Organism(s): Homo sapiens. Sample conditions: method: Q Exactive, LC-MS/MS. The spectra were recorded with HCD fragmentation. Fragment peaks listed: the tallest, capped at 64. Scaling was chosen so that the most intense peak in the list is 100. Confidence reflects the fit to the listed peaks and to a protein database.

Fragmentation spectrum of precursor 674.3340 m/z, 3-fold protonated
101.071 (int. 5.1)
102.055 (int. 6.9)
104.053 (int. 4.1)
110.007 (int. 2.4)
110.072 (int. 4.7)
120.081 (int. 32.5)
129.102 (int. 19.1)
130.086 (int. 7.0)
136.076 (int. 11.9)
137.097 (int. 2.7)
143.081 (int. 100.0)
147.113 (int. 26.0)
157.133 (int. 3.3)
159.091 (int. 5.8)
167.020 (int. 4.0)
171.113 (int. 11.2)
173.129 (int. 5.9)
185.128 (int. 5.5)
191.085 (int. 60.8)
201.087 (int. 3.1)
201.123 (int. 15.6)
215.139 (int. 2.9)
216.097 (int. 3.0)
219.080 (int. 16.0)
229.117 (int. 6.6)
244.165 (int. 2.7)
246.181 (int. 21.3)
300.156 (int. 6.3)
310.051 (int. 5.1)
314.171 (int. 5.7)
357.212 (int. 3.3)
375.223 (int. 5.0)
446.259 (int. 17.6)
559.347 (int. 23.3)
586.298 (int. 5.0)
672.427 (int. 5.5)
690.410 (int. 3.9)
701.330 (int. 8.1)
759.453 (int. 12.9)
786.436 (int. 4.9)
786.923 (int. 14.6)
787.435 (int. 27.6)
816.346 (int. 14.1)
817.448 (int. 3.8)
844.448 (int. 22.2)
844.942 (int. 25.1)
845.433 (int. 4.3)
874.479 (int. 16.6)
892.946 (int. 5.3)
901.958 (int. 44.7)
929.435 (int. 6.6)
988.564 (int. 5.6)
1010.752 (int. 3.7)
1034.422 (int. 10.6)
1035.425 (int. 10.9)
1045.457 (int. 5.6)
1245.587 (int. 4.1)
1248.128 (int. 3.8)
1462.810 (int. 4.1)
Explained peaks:
m/z 191.09: a_2
m/z 901.96: y_16++
m/z 147.11: y_1
m/z 844.94: y_15++ M+1
m/z 559.35: y_5
m/z 844.45: y_15++
m/z 246.18: y_2
m/z 129.10: y_1-H2O
m/z 446.26: y_4
m/z 874.48: y_8
m/z 219.08: b_2
m/z 201.12: int. SL
m/z 786.92: y_14++
m/z 759.45: y_7
m/z 1035.43: b_9 M+1
m/z 1034.42: b_9
m/z 130.09: y_1-NH3
m/z 102.06: immonium E
m/z 229.12: int. LD
m/z 929.44: b_17-NH3++
m/z 300.16: int. AEV
m/z 173.13: int. SL-CO
m/z 314.17: int. IAE
m/z 185.13: int. IA
m/z 672.43: y_6
m/z 892.95: y_16-H2O++
m/z 375.22: y_3
m/z 104.05: immonium M
m/z 157.13: int. IA-CO
m/z 357.21: y_3-H2O
m/z 201.09: int. AE
Sequence: SMDN(+0.98)NRSLDLDSIIAEVK
Conf.: likely
Other contenders: SMDNN(+0.98)RSLDLDSIIAEVK, long shot
Protein match: Keratin, type II cytoskeletal 1 (KRT1, P04264)
Location: 338-355
Observed mass: 2019.980 Da